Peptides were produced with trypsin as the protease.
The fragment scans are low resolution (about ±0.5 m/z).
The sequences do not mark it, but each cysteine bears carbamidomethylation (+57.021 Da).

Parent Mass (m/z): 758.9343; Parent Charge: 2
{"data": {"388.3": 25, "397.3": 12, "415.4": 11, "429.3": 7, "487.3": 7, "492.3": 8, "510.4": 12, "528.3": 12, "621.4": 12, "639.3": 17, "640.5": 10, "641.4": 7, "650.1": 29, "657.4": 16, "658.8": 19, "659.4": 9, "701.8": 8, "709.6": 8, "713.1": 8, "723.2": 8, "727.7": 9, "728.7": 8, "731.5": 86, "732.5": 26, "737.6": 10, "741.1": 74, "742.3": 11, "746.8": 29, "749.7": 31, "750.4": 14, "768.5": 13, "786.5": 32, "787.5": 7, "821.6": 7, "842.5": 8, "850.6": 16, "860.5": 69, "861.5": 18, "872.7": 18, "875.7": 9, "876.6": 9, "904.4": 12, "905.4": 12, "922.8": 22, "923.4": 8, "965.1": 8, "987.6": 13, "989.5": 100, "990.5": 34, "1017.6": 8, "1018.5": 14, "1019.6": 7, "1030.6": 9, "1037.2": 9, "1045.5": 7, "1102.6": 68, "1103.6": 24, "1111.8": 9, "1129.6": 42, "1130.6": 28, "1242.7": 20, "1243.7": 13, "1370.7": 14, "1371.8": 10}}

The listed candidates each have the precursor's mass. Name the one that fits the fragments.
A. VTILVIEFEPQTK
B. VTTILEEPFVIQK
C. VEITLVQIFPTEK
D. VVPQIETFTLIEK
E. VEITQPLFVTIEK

B = VTTILEEPFVIQK. The matched b and y ions number 6 for A, 16 for B, 3 for C, 4 for D and 2 for E.

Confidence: 99%
Fragment ions:
| m/z | ion |
|---|---|
| 388.3 | y3 |
| 397.3 | b4-H2O |
| 487.3 | y4 |
| 510.4 | b5-H2O |
| 528.3 | b5 |
| 657.4 | b6 |
| 709.6 | y12++ |
| 731.5 | y6 |
| 732.5 | y6 isotope |
| 749.7 | prec-H2O++ |
| 768.5 | b7-H2O |
| 786.5 | b7 |
| 787.5 | b7 isotope |
| 842.5 | y7-H2O |
| 860.5 | y7 |
| 861.5 | y7 isotope |
| 989.5 | y8 |
| 990.5 | y8 isotope |
| 1030.6 | b9 |
| 1102.6 | y9 |
| 1103.6 | y9 isotope |
| 1129.6 | b10 |
| 1130.6 | b10 isotope |
| 1242.7 | b11 |
| 1243.7 | b11 isotope |
| 1370.7 | b12 |
| 1371.8 | b12 isotope |